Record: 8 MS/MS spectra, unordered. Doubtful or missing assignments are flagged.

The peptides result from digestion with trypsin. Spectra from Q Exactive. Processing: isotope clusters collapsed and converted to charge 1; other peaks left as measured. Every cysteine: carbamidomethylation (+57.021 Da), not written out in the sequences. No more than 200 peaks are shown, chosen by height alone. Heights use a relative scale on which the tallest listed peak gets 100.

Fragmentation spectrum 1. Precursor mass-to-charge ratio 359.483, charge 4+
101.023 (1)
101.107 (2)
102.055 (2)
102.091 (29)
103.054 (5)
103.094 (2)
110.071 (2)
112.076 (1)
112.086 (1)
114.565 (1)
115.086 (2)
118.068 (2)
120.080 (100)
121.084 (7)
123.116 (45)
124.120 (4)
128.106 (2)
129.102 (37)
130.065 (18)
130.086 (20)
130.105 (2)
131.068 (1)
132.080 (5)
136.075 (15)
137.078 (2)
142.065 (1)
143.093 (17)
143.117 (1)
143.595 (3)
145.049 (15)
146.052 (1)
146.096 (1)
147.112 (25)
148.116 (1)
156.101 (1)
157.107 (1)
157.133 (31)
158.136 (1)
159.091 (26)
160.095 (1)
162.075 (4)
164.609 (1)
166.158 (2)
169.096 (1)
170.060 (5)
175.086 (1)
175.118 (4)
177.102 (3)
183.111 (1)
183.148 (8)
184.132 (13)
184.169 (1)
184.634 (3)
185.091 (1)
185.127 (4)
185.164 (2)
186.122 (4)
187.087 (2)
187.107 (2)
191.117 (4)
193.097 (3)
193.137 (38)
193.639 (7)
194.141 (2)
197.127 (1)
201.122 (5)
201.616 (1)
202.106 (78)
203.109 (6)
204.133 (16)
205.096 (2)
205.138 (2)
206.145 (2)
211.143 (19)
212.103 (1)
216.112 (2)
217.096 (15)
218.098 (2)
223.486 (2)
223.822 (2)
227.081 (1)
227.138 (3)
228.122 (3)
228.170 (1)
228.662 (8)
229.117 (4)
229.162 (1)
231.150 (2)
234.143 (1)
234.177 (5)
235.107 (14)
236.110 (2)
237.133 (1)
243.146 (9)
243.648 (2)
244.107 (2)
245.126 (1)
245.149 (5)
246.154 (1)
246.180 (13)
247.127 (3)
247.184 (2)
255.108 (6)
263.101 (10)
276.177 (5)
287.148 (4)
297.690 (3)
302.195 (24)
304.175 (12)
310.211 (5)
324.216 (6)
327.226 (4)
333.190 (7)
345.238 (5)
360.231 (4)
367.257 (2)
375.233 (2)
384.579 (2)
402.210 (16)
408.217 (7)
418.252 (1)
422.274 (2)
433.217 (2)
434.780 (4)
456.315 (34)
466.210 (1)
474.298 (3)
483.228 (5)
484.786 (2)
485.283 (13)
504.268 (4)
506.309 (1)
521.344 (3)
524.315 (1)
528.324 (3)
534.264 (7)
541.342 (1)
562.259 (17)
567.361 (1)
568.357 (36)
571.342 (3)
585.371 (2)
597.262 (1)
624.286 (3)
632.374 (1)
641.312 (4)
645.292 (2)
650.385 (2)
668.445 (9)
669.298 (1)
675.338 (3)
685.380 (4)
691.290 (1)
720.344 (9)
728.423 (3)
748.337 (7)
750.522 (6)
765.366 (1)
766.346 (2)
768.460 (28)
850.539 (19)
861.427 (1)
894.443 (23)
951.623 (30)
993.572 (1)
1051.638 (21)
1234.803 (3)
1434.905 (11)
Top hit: unassigned
Observed mass: 1433.903 Da

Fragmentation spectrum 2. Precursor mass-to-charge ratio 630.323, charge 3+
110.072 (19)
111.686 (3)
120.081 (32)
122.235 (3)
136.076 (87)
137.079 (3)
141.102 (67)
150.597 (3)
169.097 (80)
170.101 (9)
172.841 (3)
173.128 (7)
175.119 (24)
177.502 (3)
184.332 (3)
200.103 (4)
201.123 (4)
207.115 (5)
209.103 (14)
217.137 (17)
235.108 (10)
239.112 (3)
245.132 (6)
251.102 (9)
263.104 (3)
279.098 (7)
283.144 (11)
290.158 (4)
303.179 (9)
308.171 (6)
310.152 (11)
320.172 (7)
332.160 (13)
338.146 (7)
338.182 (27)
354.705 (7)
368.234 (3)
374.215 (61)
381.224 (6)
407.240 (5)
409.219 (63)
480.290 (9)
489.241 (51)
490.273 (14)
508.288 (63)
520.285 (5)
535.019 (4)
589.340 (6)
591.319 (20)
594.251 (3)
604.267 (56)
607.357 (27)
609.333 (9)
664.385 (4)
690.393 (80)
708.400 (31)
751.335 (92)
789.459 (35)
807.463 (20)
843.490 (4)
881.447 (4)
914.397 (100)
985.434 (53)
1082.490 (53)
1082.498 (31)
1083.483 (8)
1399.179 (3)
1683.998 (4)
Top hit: unassigned
Observed mass: 1887.947 Da

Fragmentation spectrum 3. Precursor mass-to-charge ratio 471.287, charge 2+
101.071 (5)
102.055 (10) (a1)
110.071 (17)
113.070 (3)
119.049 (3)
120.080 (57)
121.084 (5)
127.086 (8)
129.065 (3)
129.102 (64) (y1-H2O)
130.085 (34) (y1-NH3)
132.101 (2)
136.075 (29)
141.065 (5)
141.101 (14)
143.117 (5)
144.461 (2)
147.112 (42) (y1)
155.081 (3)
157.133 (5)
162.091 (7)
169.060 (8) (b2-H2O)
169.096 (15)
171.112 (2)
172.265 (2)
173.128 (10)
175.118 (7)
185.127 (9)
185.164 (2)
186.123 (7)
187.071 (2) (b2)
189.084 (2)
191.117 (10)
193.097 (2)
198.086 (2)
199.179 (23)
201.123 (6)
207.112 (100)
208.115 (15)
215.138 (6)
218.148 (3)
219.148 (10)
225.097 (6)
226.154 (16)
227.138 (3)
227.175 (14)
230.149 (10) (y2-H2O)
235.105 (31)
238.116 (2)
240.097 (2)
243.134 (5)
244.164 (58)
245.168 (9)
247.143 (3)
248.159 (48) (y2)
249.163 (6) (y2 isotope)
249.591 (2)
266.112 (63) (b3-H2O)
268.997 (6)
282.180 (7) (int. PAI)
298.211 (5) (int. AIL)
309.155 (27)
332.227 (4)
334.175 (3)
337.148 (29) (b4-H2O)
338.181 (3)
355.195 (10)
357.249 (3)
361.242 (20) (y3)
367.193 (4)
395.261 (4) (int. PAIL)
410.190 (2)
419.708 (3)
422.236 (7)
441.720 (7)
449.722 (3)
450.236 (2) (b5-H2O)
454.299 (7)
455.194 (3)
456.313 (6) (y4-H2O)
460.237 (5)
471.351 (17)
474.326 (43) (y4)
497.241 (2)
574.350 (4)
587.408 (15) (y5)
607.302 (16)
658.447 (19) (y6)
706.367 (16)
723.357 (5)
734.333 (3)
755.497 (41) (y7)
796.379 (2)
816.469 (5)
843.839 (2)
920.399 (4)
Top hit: EGPAILLTK
Estimated probability: 0.99
Observed mass: 940.559 Da

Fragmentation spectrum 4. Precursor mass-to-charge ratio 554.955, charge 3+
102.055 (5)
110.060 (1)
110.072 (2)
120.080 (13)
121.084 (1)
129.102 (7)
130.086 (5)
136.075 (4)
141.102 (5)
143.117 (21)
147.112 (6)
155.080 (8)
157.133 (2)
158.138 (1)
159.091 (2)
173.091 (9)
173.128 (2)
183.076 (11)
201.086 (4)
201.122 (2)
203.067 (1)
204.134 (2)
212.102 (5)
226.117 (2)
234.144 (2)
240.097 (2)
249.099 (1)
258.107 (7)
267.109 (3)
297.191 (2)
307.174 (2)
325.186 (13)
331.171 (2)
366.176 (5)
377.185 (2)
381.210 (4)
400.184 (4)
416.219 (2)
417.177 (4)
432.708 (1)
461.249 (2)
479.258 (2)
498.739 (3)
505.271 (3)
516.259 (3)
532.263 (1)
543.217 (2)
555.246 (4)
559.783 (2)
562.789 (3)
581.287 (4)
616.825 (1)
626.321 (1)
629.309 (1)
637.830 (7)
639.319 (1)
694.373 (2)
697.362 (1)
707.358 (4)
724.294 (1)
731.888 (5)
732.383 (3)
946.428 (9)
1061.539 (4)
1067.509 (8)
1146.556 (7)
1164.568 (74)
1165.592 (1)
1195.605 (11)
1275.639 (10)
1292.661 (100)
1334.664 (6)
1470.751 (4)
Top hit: unidentified
Observed mass: 1661.843 Da

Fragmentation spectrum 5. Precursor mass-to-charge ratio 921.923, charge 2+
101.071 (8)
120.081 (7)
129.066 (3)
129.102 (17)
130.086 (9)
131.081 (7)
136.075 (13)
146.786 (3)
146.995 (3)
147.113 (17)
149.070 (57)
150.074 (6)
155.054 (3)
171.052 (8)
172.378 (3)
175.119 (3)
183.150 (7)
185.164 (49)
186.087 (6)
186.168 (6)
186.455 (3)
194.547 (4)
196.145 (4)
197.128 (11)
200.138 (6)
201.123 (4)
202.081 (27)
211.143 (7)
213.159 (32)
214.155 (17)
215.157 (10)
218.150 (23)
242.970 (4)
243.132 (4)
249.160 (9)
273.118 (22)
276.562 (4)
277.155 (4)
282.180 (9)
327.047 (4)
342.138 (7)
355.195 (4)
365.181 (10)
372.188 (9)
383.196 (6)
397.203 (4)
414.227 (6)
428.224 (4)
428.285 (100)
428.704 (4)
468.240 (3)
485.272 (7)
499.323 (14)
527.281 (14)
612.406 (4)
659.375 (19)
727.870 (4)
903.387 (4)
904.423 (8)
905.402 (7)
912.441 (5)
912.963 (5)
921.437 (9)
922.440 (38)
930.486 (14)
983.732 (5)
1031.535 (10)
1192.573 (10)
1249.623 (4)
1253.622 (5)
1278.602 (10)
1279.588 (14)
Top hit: no peptide assigned
Observed mass: 1841.831 Da

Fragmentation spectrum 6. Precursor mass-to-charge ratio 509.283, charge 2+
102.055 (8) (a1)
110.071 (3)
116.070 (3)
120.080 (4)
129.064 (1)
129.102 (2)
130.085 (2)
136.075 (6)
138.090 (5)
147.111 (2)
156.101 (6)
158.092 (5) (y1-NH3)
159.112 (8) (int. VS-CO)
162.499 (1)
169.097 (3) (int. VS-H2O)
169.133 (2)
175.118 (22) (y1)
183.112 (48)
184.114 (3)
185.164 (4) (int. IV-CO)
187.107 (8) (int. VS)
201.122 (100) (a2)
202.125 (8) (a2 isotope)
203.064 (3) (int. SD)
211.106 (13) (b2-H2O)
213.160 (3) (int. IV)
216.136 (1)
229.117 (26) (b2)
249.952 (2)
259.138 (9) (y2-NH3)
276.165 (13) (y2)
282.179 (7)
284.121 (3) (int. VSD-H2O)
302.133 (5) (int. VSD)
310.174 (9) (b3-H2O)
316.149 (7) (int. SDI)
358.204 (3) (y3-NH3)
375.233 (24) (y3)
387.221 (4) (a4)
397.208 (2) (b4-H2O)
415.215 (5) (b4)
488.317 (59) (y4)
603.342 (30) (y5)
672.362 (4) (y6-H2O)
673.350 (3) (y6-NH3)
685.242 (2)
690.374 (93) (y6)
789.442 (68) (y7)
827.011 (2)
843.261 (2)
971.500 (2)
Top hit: EVVSDIVTR
Estimated probability: 0.99
Observed mass: 1016.551 Da

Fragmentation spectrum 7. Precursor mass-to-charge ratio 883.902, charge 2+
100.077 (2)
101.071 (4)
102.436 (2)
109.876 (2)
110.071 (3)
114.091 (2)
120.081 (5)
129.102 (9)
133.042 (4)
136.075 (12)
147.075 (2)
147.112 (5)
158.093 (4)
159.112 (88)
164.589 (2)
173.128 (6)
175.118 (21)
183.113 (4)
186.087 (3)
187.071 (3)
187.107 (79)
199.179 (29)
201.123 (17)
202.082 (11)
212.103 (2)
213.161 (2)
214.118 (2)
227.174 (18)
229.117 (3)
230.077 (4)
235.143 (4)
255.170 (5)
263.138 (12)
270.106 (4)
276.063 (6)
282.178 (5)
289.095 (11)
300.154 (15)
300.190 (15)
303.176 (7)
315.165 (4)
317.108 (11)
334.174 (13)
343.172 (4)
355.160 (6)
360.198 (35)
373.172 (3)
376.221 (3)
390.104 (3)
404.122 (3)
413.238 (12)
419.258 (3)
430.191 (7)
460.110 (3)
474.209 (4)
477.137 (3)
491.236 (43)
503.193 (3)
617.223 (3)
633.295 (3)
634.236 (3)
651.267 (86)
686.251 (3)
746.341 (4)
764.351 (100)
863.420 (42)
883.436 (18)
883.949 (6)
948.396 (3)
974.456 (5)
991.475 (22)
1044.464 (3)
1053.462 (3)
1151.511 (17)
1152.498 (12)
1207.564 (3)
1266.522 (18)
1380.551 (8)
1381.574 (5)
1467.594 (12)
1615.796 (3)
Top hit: not identified
Observed mass: 1765.789 Da

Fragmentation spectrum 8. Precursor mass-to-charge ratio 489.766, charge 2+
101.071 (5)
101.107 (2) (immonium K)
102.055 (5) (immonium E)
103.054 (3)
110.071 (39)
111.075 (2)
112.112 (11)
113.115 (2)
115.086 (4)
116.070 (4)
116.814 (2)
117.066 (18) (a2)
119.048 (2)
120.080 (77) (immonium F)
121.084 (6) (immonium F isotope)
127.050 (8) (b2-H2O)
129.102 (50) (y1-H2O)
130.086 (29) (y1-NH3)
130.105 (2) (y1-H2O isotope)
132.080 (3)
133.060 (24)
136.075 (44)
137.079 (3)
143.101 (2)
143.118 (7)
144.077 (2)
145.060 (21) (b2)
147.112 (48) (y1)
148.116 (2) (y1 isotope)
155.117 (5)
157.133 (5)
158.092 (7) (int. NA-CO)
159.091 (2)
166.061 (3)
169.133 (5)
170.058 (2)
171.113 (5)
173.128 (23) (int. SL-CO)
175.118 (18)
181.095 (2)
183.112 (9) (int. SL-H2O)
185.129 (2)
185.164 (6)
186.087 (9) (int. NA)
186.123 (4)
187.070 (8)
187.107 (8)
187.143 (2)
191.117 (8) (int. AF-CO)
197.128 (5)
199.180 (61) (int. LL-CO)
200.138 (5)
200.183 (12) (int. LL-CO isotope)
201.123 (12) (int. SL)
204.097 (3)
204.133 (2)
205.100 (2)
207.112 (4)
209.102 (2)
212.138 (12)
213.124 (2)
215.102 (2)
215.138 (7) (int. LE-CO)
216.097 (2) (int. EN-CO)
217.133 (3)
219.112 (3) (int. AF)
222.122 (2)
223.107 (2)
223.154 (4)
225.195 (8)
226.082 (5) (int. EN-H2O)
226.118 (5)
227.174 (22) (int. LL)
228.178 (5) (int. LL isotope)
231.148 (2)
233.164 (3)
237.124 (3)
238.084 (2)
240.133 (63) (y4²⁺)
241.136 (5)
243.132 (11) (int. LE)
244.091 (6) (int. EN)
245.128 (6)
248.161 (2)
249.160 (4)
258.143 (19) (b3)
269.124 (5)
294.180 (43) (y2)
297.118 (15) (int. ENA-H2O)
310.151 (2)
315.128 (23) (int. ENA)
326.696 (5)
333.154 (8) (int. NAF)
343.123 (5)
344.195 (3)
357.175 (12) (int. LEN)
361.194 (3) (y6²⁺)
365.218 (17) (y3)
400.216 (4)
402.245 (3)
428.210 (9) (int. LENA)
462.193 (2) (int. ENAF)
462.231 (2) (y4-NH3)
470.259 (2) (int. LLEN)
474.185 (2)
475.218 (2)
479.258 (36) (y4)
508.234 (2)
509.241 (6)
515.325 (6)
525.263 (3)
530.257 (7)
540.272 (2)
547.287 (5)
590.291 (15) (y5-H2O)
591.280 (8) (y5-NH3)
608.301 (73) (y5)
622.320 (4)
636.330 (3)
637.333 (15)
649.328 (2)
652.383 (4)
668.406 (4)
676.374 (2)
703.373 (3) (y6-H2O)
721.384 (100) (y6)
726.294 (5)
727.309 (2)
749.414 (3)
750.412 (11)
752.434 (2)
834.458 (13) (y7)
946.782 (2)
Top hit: GSLLENAFK
Estimated probability: 0.98
Observed mass: 977.517 Da